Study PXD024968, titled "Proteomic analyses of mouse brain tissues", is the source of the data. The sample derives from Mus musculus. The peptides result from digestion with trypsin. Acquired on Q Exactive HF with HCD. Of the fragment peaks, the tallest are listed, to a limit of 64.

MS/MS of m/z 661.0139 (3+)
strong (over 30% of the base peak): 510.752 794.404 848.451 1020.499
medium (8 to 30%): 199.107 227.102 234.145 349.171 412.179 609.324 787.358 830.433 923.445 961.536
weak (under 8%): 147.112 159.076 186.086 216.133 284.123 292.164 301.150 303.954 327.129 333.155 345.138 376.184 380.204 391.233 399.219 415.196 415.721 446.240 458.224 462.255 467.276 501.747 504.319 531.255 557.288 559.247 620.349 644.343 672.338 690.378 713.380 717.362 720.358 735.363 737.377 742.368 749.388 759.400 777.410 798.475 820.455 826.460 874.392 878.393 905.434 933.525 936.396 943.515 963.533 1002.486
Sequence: YKVLN[Deamidated]ASAIPEGQFIDSK, 95%
Elemental formula: C90H141N21O29 | Backbone bonds with an ion: 15 of 17 | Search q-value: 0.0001 | Observed mass: 1980.020 Da | Stretches of unproven order: Y1-K2, N5-A6
Interpreted peaks:
y9	1020.499
b8	848.451
y9++	510.752
y7	794.404
y2	234.145
b9	961.536
y8	923.445
PE-CO internal	199.107
y5	609.324
PE internal	227.102
y3	349.171
b8-H2O	830.433
PEGQ internal	412.179
y4	462.255
y9-H2O	1002.486
PEGQF internal	559.247
PEGQFI internal	672.338
b7	777.410
GQF internal	333.155
b7-H2O	759.400
PEG internal	284.123
b6	690.378
y1	147.112
b4	504.319
y8-H2O	905.434
b9-H2O	943.515
b2	292.164
AS internal	159.076
y9-H2O++	501.747
b3	391.233
a8	820.455
GQ internal	186.086
y6-NH3	720.358
b7-H2O++	380.204
N[Deamidated]ASA internal	345.138
y2-H2O	216.133
y6	737.377
FID internal	376.184
b8-H2O++	415.721
GQFI internal	446.240